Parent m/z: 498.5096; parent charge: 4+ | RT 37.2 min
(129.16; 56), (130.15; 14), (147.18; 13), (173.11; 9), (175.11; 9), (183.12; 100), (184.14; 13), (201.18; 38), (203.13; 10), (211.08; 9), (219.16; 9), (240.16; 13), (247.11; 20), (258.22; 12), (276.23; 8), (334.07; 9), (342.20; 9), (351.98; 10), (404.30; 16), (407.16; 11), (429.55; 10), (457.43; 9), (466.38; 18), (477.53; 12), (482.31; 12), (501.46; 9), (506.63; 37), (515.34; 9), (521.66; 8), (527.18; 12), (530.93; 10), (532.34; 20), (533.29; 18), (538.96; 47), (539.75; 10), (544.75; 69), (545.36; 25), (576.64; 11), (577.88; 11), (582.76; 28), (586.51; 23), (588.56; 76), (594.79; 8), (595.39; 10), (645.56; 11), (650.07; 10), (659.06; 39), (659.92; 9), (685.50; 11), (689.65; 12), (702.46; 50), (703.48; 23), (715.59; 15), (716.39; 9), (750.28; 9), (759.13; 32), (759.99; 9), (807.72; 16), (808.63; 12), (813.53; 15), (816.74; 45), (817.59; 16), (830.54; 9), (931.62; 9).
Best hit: EVMDSLKQETQGLQKEK (prob. 99%)
Chemical formula: C83H143N23O31S | Theoretical neutral mass: 1990.0041 Da | Precursor mass error: +2.6 ppm | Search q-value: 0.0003 | Protein: Structural maintenance of chromosomes protein 4 (SMC4, Q9NTJ3) | Protein positions: 462-478 | Taxon: Homo sapiens
Peak assignments:
y(1)-H2O: 129.16
y(1): 147.18
a(2): 201.18
b(2)-H2O: 211.08
y(2)-H2O: 258.22
y(2): 276.23
b(3)-H2O: 342.20
y(6)(2+): 351.98
y(3): 404.30
b(8)(2+) or y(8)(2+): 466.38
y(13)(3+): 506.63
y(4)-NH3: 515.34
y(9)(2+) or b(9)(2+): 530.93
y(4): 532.34
y(14)(3+): 544.75
y(15)(3+): 588.56
y(10)(2+): 594.79
y(5) or b(11)(2+): 645.56
y(11)(2+): 659.06
y(6): 702.46
y(6) isotope: 703.48
y(12)(2+): 715.59
y(13)(2+): 759.13
y(7)-NH3: 813.53
y(14)(2+): 816.74
y(7): 830.54

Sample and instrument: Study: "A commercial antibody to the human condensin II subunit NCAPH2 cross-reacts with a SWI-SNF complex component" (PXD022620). Derived from Homo sapiens. Recorded for this sample: extract: on-bead tryptic digest of immunoprecipitate; method: Orbitrap Fusion. Enzyme: trypsin. Fragmented by HCD. Fragment tolerance: 0.5 m/z.